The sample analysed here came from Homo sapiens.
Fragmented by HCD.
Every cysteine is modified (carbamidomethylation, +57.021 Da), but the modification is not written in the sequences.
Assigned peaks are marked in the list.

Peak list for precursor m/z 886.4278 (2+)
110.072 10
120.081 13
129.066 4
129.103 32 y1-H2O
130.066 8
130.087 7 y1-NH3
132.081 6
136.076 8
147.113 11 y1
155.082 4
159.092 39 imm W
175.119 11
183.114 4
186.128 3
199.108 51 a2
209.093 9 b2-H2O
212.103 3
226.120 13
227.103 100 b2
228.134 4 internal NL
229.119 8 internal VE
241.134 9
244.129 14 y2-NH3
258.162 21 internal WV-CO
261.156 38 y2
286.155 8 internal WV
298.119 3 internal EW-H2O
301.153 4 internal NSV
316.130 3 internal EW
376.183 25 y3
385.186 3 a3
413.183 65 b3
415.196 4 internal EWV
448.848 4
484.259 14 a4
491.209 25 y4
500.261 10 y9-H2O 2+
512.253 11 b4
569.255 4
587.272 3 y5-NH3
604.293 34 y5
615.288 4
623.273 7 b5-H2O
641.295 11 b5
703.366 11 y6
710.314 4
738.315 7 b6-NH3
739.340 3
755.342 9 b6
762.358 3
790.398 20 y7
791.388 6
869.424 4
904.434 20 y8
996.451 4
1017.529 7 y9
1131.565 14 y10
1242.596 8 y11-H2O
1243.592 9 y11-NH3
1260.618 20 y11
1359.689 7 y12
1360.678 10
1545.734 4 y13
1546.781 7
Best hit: PEWVENLNSVLDDNK - 0.99
Mods: none | Elemental formula: C77H118N20O28 | Theoretical neutral mass: 1770.8424 Da | Error: -0.8 ppm | Backbone bonds with an ion: 13 of 14 | Observed mass: 1770.841 Da | Order not fixed by the main ion series: P1-E2